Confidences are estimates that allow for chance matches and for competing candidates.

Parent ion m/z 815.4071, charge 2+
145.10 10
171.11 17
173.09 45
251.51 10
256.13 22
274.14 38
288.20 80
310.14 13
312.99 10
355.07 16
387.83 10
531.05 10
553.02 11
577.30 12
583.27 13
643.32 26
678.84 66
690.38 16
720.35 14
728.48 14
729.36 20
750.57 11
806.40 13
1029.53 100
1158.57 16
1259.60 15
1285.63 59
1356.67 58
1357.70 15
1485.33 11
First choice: TATPTEPNQLSSDIR - near certain
PTMs: none
Formula: C67H112N20O27
Cleavages seen: 7 of 14
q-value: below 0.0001
Protein match: DZF domain-containing protein (TRIADDRAFT_54522, B3RS99)
Position in protein: 572-586
Stretches of unproven order: T1-A2, P4-T5, P7-Q9, S11-D13, I14-R15
Peak identities: 145.10 (a2), 173.09 (b2), 256.13 (b3-H2O), 274.14 (b3), 288.20 (y2), 577.30 (y5), 583.27 (b6-H2O), 678.84 (y12^2), 690.38 (y6), 720.35 (y13-H2O^2), 729.36 (y13^2), 806.40 (parent-H2O^2), 1029.53 (y9), 1158.57 (y10), 1356.67 (y12)

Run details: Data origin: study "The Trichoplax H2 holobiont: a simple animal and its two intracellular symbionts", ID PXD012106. Source species: Trichoplax sp. H2. Sample details: material: whole animals. The sample was digested using trypsin. Tandem mass spectra were obtained on Q Exactive by means of HCD fragmentation.